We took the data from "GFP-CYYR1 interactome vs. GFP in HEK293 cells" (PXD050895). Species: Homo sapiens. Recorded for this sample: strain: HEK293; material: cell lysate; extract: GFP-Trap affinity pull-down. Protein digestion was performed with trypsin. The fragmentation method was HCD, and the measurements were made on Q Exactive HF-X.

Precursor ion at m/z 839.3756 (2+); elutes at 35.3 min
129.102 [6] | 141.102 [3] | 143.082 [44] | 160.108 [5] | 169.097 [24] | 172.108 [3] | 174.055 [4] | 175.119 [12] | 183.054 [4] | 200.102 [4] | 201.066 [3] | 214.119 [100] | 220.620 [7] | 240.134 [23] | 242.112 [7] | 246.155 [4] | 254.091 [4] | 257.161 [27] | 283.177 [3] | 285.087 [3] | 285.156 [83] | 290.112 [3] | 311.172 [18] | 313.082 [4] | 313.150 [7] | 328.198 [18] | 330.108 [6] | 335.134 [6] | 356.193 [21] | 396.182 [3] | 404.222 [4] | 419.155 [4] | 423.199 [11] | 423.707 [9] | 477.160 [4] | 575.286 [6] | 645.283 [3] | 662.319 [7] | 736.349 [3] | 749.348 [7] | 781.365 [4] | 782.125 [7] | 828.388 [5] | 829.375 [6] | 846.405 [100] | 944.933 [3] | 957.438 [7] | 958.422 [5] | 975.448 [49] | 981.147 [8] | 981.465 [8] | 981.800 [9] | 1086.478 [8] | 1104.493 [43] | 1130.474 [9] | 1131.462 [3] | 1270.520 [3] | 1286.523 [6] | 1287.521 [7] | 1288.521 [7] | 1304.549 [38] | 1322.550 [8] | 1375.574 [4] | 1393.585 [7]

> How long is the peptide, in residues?
17 residues in total.

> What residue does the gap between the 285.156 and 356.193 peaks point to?
The separation is 71.037, consistent with alanine (A) at residue mass 71.037.

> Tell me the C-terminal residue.
Arginine, R.

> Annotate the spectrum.
214.12 b3
846.41 y9
285.16 b4
975.45 y10
143.08 b2
1104.49 y11
1304.55 y12-H2O
257.16 a4
356.19 b5
328.20 a5
175.12 y1
423.71 y9++
1322.55 y12
1086.48 y11-H2O
1393.59 y13
749.35 y8
662.32 y7
957.44 y10-H2O
575.29 y6
829.38 y9-NH3
828.39 y9-H2O
958.42 y10-NH3
404.22 y4
246.16 y2
419.16 internal-AW(diox)E
1375.57 y13-H2O
477.16 internal-W(diox)EE
290.11 internal-AW(diox)

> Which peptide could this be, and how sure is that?
* AAAAAW(diox)EEPSSGNGTAR - 90%

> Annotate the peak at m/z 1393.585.
Identity of m/z 1393.585: y13 - the last 13 residues (AWEEPSSGNGTAR), charge 1+.

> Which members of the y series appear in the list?
y1, y2, y4, y6, y7, y8, y9, y10, y11, y12 and y13.

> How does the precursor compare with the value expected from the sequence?
Error -1.4 ppm vs. calculated m/z 839.3768.

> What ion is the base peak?
That peak, m/z 214.119, is b3: the first 3 residues (AAA), charge 1+.